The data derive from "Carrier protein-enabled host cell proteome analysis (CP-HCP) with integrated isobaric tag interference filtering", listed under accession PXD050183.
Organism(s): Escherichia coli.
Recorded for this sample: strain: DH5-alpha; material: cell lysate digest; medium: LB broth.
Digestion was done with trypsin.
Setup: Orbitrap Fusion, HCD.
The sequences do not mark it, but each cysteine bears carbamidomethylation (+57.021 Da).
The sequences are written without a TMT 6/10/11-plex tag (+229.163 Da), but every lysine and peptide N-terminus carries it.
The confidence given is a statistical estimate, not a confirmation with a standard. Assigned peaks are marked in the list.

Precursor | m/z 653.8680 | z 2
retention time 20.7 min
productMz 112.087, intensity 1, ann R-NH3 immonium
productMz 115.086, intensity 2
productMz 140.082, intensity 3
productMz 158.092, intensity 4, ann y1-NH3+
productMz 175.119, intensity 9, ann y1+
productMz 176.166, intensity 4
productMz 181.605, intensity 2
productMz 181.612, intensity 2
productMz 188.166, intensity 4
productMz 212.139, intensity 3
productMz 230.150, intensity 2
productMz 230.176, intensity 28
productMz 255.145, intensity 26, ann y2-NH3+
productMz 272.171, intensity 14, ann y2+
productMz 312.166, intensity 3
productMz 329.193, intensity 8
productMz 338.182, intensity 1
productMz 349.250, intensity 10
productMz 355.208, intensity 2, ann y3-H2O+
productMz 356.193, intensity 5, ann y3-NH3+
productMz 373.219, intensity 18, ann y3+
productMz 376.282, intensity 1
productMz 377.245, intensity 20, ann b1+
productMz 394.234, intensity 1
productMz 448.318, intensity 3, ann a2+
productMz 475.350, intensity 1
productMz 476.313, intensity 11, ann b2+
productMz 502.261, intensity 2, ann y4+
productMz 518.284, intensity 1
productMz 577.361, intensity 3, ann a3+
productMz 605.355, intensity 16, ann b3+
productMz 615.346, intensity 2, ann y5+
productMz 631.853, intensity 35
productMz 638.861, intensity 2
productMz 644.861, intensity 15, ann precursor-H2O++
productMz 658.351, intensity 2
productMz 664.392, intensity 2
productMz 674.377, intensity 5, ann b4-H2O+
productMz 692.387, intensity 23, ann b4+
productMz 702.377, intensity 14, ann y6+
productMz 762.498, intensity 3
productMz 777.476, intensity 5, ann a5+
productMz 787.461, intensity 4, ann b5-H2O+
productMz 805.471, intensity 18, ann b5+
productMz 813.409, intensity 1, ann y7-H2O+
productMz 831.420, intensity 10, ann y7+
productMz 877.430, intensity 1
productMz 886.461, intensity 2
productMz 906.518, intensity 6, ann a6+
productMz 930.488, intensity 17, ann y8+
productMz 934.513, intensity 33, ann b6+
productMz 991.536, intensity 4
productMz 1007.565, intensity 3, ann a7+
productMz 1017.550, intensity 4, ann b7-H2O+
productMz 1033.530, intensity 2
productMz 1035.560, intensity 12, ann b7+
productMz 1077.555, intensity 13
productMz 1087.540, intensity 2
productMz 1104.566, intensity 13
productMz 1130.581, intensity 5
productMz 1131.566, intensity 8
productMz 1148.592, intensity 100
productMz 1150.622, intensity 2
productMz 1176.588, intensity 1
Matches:
1. FVESLETPR, probability 99%
PTMs: only the fixed ones
Chemical formula: C56[13C]4H96N13[15N]O18
Theoretical neutral mass: 1305.7132 Da
Error: +6.3 ppm
Bonds covered: 8 of 8
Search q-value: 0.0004
Source protein: 6-phosphogluconate dehydrogenase, decarboxylating (gnd, P00350)
Position in protein: 60-68
Neutral mass: 1305.721 Da